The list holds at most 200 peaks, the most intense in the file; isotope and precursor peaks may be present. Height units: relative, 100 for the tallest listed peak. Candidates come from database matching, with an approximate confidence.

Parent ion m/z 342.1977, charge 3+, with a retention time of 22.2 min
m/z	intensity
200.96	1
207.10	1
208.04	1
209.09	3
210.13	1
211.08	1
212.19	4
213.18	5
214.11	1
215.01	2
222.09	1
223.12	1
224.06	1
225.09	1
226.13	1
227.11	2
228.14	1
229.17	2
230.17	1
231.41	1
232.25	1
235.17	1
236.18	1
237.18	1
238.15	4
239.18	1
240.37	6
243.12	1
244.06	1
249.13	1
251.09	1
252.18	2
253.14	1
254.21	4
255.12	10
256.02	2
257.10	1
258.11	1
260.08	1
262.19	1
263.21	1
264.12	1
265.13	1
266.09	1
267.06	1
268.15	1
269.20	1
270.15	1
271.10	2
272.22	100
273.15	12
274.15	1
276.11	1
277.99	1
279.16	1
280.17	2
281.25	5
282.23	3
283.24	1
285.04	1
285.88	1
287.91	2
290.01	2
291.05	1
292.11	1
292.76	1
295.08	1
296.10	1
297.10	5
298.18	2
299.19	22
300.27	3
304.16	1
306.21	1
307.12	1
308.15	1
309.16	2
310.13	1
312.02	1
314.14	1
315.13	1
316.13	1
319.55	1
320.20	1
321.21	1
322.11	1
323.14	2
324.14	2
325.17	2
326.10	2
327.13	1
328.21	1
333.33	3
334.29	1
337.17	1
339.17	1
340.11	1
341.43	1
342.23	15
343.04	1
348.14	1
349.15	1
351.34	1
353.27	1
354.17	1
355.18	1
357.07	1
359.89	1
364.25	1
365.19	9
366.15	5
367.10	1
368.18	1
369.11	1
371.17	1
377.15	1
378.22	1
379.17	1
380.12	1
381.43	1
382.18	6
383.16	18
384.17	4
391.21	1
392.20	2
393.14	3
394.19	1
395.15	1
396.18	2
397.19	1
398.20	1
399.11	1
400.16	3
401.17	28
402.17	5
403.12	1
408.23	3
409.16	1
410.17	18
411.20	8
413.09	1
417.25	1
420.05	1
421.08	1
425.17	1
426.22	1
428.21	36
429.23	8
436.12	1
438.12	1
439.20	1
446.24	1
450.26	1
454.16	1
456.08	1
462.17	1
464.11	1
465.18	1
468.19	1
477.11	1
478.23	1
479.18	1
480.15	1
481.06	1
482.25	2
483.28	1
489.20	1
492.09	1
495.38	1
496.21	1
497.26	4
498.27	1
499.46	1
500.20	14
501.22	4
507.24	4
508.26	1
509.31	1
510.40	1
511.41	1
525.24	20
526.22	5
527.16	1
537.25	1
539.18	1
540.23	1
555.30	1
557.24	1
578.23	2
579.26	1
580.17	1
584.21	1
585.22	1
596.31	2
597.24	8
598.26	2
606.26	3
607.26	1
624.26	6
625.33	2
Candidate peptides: {"KGLEPVEPR": "99%"}
Theoretical neutral mass: 1023.5713 Da
Error: -0.0 ppm
Share of listed intensity explained: 55%
Cleavages seen: 5 of 8
Source protein: Citrate synthase 2 (citZ, P39120)
Position in protein: 139-147
Precursor neutral mass: 1023.571 Da
Order not shown by the fragments: K1-L3, P8-R9
Peak identities:
272.22	y2
401.17	y3
500.20	y4
597.24	y5
299.19	b3
428.21	b4
525.24	b5
624.26	b6
255.12	y2-NH3
383.16	y3-H2O
410.17	b4-H2O
402.17	y3+i
429.23	b4+i
501.22	y4+i
526.22	b5+i
598.26	y5+i
625.33	b6+i

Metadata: Source organism: Bacillus subtilis subsp. subtilis NCIB 3610 = ATCC 6051 = DSM 10. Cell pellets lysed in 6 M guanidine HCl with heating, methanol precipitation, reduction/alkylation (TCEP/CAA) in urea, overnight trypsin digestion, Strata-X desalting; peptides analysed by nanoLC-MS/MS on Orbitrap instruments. Recorded for this sample: strain: NCIB 3610; material: pellicle biofilm cells; time: 28 h. Proteins were cut into peptides with trypsin. For these spectra the fragmentation method was HCD. MS2 resolution: low (0.5 m/z tolerance).